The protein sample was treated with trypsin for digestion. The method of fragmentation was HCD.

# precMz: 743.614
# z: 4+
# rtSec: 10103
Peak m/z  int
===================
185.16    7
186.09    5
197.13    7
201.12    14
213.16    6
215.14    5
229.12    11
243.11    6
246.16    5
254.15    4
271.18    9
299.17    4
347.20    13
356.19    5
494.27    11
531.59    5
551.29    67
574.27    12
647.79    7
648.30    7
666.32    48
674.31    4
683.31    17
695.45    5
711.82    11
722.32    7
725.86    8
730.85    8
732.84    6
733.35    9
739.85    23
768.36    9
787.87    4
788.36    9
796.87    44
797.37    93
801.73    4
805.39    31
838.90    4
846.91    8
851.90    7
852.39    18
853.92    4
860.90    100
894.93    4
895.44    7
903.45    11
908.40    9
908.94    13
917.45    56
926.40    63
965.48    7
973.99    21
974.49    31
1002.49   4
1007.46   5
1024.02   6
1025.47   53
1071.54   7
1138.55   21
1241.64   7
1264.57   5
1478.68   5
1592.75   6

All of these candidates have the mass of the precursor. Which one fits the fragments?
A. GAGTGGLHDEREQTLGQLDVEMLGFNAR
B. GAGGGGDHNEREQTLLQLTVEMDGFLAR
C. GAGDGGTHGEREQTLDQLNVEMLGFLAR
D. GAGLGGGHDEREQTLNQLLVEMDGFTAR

D

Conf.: 0.99
Labelled peaks: y2 +AR 246.16, y3 +T 347.20, y4 +F 494.27, y5 +G 551.29, y6 +D 666.32, y7 +M 797.37, y8 +E 926.40, y9 +V 1025.47, y10 +L 1138.55, b3 +GAG 186.09, b4 +L 299.17, b5 +G 356.19, b9 722.32, b11 +ER 1007.46, b13 +EQ 1264.57, b14^2 +T 683.31, b15^2 +L 739.85, b16 +N 1592.75, b16^2 796.87, b16^3 531.59, b17^2 +Q 860.90, b17^3 574.27, b18^2 +L 917.45, b19^2 +L 973.99, y8-H2O 908.40, b14-H2O^2 674.31, b15-H2O^2 730.85, b16-H2O^2 787.87, b16-NH3^2 788.36, b17-H2O^2 851.90, b17-NH3^2 852.39, b18-NH3^2 908.94, b19-NH3^2 965.48, a4 271.18, LV-CO internal 185.16, TL-H2O internal 197.13, VE-CO internal 201.12, LV internal 213.16, TL internal 215.14, VE internal 229.12, NQ internal 243.11, b19^2+i 974.49